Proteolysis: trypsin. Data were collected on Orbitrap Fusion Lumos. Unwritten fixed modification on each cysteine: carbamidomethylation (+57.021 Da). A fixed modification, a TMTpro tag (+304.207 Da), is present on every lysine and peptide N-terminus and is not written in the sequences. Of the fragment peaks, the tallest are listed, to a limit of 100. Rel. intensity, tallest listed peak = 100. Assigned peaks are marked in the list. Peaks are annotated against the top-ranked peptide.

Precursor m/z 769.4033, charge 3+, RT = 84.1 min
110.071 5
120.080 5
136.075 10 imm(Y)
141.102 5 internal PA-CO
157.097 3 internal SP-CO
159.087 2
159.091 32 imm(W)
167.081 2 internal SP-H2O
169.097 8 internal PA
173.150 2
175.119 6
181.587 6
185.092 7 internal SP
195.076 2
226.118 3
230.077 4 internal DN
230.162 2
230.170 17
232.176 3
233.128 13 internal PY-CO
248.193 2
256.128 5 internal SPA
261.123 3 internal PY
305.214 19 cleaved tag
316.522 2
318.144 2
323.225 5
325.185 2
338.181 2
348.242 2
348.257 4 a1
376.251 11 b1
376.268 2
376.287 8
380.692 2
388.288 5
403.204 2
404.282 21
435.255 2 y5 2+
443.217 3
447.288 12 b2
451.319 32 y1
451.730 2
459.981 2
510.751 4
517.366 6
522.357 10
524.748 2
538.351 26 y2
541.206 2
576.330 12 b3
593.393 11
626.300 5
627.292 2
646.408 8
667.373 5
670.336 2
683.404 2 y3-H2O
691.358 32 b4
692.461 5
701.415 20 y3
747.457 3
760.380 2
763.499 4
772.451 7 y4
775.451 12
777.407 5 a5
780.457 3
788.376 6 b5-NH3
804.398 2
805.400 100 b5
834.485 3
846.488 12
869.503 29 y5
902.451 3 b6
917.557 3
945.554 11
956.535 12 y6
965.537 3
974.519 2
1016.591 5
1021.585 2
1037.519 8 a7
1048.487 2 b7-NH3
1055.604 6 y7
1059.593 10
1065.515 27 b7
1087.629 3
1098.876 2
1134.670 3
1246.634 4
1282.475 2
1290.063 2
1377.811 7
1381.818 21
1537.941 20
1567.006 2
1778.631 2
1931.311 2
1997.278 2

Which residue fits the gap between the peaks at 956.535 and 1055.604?
The two peaks differ by 99.069; this matches valine (V), residue mass 99.068.

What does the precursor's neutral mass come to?
That works out to 2305.188 Da: (m/z − 1.00728) × 3.

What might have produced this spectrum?
AAEDNPYWVSPAYSK - high
Another precursor seems to contribute: VLEEAVAAK (2+), giving b2 517.366, y2 522.357, y3 593.393, b3 646.408, y4 692.461, y5 763.499, b4 775.451, b5 846.488, b6 945.554, b7 1016.591, y7 1021.585, b8 1087.629, y8 1134.670